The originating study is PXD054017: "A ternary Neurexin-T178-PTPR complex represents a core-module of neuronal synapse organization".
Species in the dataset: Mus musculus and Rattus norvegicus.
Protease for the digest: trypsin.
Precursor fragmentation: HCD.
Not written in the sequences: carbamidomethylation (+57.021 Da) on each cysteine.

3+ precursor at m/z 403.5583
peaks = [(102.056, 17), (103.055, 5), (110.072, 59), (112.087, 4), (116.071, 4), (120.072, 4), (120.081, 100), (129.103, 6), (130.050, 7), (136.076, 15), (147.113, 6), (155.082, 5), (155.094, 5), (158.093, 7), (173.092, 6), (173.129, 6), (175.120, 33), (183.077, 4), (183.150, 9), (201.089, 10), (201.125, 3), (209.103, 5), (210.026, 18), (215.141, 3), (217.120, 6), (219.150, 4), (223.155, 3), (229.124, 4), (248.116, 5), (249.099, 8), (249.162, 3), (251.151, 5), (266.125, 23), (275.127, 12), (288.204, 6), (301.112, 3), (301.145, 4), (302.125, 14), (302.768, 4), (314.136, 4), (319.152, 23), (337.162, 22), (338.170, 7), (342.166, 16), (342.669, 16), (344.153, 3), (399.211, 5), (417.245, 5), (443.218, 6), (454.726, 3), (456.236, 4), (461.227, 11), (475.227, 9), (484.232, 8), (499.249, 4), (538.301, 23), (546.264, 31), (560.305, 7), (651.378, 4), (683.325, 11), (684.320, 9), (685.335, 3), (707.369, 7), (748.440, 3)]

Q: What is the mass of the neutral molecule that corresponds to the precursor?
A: 1207.653 Da, calculated as (m/z − 1.00728) × 3.

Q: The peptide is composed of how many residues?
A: Number of residues: 10.

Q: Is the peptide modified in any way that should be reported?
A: No modifications to list.

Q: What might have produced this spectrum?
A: HHSVPISIYR
Confidence: firm, 99%

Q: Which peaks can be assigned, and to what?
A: imm. H at 110.07 | imm. R-NH3 at 112.09 | imm. Y at 136.08 | y1-NH3 at 158.09 | y1 at 175.12 | b2 at 275.13 | b4-H2O at 443.22 | b4 at 461.23 | y4 at 538.30 | y6 at 748.44